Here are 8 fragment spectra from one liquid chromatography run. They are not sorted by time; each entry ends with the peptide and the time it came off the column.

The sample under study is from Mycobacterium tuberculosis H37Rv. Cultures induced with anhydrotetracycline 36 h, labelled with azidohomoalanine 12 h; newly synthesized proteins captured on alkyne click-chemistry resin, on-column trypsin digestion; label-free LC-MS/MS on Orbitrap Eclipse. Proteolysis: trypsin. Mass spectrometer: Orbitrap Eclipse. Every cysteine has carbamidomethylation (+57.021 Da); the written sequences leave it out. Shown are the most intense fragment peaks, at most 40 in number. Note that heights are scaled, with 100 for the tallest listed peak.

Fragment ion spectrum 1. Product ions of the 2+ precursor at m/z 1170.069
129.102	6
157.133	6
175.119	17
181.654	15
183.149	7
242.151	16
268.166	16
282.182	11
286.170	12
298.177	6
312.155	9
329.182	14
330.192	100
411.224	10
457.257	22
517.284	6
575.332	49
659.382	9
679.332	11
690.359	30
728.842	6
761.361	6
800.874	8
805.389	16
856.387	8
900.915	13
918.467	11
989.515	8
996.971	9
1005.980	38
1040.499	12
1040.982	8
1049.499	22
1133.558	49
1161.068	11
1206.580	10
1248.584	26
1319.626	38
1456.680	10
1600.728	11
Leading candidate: LQSPLAEGSHADGSAIDDTWLR, 99%
Peaks accounted for:
| m/z | ion |
|---|---|
| 175.12 | y_1 |
| 242.15 | b_2 |
| 282.18 | internal-PLA |
| 298.18 | internal-SPL |
| 312.16 | b_3-NH3 |
| 329.18 | b_3 |
| 411.22 | internal-PLAE |
| 457.26 | y_3-NH3 |
| 575.33 | y_4 |
| 690.36 | y_5 |
| 728.84 | y_13 2+ |
| 800.87 | y_15 2+ |
| 805.39 | y_6 |
| 856.39 | y_16-H2O 2+ |
| 900.92 | y_17 2+ |
| 918.47 | y_7 |
| 989.52 | y_8 |
| 996.97 | y_19-H2O 2+ |
| 1005.98 | y_19 2+ |
| 1040.50 | y_20-H2O 2+ |
| 1040.98 | y_20-NH3 2+ |
| 1049.50 | y_20 2+ |
| 1133.56 | y_10 |
| 1161.07 | p-H2O 2+ |
| 1206.58 | b_12 |
| 1248.58 | y_11 |
| 1319.63 | y_12 |
| 1456.68 | y_13 |
| 1600.73 | y_15 |
tR = 124.6 min

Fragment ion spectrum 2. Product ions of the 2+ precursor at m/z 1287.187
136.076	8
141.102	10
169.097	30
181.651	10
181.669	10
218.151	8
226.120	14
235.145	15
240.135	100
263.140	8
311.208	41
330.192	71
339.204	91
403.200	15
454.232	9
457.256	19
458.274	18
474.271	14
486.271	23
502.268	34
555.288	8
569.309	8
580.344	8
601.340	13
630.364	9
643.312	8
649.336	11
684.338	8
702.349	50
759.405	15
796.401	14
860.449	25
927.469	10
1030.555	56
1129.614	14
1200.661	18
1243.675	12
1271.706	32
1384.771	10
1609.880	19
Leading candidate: YVPAAVFTDPQIAAVGLTENQAVAK, 99%
Peaks accounted for:
| m/z | ion |
|---|---|
| 136.08 | imm. Y |
| 218.15 | y_2 |
| 235.15 | a_2 |
| 240.14 | internal-PAA |
| 263.14 | b_2 |
| 339.20 | internal-PQI |
| 454.23 | internal-DPQI |
| 474.27 | a_5 |
| 486.27 | internal-PAAVF |
| 502.27 | b_5 |
| 580.34 | internal-PQIAAV |
| 601.34 | b_6 |
| 630.36 | y_6 |
| 759.41 | y_7 |
| 860.45 | y_8 |
| 1030.56 | y_10 |
| 1129.61 | y_11 |
| 1200.66 | y_12 |
| 1271.71 | y_13 |
| 1384.77 | y_14 |
| 1609.88 | y_16 |
tR = 119.9 min

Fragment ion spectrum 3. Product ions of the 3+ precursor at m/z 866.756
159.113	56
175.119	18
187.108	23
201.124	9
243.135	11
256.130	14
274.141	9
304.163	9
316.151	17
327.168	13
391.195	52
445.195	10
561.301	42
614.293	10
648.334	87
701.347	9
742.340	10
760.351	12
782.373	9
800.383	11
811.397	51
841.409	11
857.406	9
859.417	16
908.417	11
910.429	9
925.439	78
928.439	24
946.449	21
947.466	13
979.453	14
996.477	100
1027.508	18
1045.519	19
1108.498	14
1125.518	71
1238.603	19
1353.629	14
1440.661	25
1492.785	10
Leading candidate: SVSASGDTLGAVISDLEANYSGISER, 99%
Peaks accounted for:
| m/z | ion |
|---|---|
| 159.11 | a_2 |
| 175.12 | y_1 |
| 187.11 | b_2 |
| 201.12 | internal-IS |
| 243.14 | internal-LE |
| 256.13 | b_3-H2O |
| 274.14 | b_3 |
| 304.16 | y_2 |
| 316.15 | internal-ISD |
| 327.17 | b_4-H2O |
| 391.20 | y_3 |
| 445.20 | internal-SDLE |
| 561.30 | y_5 |
| 648.33 | y_6 |
| 800.38 | b_9-H2O |
| 811.40 | y_7 |
| 857.41 | b_10-H2O |
| 908.42 | y_8-NH3 |
| 925.44 | y_8 |
| 928.44 | b_11-H2O |
| 946.45 | b_11 |
| 979.45 | y_9-NH3 |
| 996.48 | y_9 |
| 1027.51 | b_12-H2O |
| 1045.52 | b_12 |
| 1108.50 | y_10-NH3 |
| 1125.52 | y_10 |
| 1238.60 | y_11 |
| 1353.63 | y_12 |
| 1440.66 | y_13 |
tR = 129.8 min

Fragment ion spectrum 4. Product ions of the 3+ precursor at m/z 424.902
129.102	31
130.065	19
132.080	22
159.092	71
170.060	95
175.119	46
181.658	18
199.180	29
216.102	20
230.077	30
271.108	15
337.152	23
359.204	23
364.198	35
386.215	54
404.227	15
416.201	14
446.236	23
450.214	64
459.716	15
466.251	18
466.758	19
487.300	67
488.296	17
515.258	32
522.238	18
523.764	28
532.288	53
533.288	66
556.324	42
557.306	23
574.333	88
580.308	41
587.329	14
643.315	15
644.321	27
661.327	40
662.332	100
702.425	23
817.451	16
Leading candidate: LLDNDKSPSRK, 99%
Peaks accounted for:
| m/z | ion |
|---|---|
| 129.10 | y_1-H2O |
| 199.18 | a_2 |
| 466.25 | y_8 2+ |
| 487.30 | y_4 |
| 523.76 | y_9 2+ |
| 556.32 | y_5-H2O |
| 557.31 | y_5-NH3 |
| 574.33 | y_5 |
| 580.31 | y_10 2+ |
| 702.43 | y_6 |
| 817.45 | y_7 |
tR = 22.1 min

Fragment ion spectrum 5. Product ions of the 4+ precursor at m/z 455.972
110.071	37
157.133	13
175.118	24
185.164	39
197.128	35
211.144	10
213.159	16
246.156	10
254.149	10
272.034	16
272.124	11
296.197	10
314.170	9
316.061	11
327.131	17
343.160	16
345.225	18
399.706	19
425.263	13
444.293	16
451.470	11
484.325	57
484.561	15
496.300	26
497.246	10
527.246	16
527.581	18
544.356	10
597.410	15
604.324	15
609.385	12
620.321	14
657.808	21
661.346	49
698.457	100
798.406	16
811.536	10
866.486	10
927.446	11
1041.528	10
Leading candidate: QLGAHCNIEHGCVVAR, 99%
Peaks accounted for:
| m/z | ion |
|---|---|
| 110.07 | imm. H |
| 175.12 | y_1 |
| 246.16 | y_2 |
| 345.23 | y_3 |
| 399.71 | y_7 2+ |
| 444.29 | y_4 |
| 451.47 | p-H2O 4+ |
| 484.56 | y_12 3+ |
| 527.25 | y_14 3+ |
| 527.58 | y_14 3+ isotope |
| 604.32 | y_5 |
| 657.81 | y_11 2+ |
| 661.35 | y_6 |
| 798.41 | y_7 |
| 927.45 | y_8 |
Another precursor seems to contribute: KPTDSETLAHIR/3 at m/z 456.58, with y_3 425.26, y_4 496.30, y_5 609.39, y_9 1041.53
tR = 121.9 min

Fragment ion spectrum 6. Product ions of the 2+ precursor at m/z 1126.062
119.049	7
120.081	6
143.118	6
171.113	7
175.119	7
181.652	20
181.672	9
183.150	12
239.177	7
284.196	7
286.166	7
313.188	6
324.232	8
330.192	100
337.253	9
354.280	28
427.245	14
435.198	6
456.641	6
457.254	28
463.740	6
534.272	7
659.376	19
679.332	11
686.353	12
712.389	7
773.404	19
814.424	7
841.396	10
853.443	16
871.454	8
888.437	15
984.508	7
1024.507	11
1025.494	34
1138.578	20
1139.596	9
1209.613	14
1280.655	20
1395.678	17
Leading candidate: AVLTDEQVDAALHDLNGWQR, 99%
Peaks accounted for:
| m/z | ion |
|---|---|
| 143.12 | a_2 |
| 171.11 | b_2 |
| 175.12 | y_1 |
| 284.20 | b_3 |
| 773.40 | y_6 |
| 888.44 | y_7 |
| 1024.51 | b_10-H2O |
| 1025.49 | y_8 |
| 1138.58 | y_9 |
| 1209.61 | y_10 |
| 1280.66 | y_11 |
| 1395.68 | y_12 |
tR = 127.3 min

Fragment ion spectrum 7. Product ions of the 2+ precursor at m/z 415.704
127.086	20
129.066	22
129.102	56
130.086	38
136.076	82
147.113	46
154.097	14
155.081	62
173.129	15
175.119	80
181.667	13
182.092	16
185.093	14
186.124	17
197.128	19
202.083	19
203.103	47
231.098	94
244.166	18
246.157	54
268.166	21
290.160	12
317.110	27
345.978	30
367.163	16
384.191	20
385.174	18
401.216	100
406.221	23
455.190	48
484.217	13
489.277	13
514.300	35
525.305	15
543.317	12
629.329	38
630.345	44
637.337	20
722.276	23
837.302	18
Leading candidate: SNDIPER, 95%
Peaks accounted for:
| m/z | ion |
|---|---|
| 175.12 | y_1 |
| 202.08 | b_2 |
| 317.11 | b_3 |
| 384.19 | y_3-NH3 |
| 401.22 | y_3 |
| 514.30 | y_4 |
| 629.33 | y_5 |
tR = 26.5 min

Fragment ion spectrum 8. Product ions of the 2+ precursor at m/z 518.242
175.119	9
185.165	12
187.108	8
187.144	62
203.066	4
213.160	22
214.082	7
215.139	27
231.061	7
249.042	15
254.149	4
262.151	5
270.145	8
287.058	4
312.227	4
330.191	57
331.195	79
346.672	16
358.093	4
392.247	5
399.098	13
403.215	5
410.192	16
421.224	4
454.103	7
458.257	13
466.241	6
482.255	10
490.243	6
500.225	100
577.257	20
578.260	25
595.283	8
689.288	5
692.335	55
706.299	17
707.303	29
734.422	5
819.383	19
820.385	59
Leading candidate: DDLPEQYR, 99%
Peaks accounted for:
| m/z | ion |
|---|---|
| 175.12 | y_1 |
| 203.07 | a_2 |
| 231.06 | b_2 |
| 346.67 | y_5 2+ |
| 403.22 | y_6 2+ |
| 466.24 | y_3 |
| 578.26 | y_4-NH3 |
| 595.28 | y_4 |
| 692.34 | y_5 |
tR = 43.1 min